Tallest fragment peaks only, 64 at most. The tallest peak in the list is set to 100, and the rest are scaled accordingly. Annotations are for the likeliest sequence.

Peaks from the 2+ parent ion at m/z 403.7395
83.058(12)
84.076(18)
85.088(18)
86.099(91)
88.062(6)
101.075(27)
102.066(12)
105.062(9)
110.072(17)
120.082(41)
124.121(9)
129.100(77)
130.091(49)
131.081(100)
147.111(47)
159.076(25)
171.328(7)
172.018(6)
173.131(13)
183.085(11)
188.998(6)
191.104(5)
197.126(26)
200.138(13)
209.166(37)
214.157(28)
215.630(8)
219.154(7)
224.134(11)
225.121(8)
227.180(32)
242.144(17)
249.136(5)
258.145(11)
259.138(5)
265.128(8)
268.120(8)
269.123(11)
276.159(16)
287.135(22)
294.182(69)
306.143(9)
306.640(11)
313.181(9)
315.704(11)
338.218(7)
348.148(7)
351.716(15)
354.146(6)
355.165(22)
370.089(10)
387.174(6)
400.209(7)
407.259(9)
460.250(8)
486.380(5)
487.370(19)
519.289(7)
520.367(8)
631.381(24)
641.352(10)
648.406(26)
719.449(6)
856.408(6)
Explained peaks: 147.11 y1 | 294.18 y2 | 407.26 y3 | 520.37 y4 | 648.41 y5 | 719.45 y6 | 159.08 b2 | 287.14 b3 | 400.21 b4 | 129.10 y1-18 | 130.09 y1-17 | 631.38 y5-17 | 351.72 y6-17^2 | 269.12 b3-18 | 131.08 a2 | 259.14 a3 | 313.18 internal-AQL | 86.10 Imm-L/I | 120.08 Imm-F
What it could be:
  SAQLLFK | near certain, 99%
Modifications: none; Elemental formula: C38H63N9O10; Monoisotopic mass: 805.4698 Da; Precursor mass error: -6.6 ppm; Backbone bonds with an ion: 6 of 6; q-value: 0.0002; Protein: Apoptosis-inducing factor 1, mitochondrial (LOC412212, A0A7M7GQU6); Species: Apis mellifera; Neutral mass: 805.464 Da

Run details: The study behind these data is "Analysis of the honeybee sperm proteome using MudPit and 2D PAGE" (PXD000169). Organism: Apis mellifera. Conditions of this sample: material: sperm; time: adult male, 2-3 weeks after emergence; method: MudPIT, strong cation exchange then C18, Agilent QTOF. The enzyme used for digestion was trypsin.